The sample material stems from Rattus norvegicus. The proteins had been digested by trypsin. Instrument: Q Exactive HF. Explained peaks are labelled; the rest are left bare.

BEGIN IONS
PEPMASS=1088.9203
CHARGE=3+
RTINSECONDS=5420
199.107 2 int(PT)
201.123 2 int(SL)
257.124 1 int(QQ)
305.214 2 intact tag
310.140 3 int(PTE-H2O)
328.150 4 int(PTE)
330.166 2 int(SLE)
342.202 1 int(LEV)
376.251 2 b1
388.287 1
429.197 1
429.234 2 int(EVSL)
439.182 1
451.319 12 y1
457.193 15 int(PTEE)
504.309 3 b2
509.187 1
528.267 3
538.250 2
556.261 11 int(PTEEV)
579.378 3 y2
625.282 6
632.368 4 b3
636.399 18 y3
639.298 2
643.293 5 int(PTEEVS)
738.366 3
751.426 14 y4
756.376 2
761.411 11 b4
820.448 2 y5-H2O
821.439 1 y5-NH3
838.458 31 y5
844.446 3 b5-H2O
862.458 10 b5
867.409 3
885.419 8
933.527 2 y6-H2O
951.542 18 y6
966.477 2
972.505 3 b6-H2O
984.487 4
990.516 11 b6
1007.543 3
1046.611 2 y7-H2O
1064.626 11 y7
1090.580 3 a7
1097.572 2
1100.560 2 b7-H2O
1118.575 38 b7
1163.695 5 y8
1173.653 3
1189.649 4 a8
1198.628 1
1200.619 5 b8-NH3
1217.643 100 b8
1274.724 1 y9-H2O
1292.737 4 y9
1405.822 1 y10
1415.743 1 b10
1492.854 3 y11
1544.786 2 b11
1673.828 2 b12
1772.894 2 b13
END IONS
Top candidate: [+304.2071]-AQQETQQVPTEEVSLEVLLSDGQK[+304.2071] (0.99)
Mods: a TMTpro tag on the N-terminus and a TMTpro tag on K24
Monoisotopic mass: 3263.7382 Da
Mass error: +0.3 ppm
Matched intensity: 89%
Bonds covered: 22 of 23
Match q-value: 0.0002
Observed mass: 3263.739 Da
Residues whose order the peaks leave open: P9-T10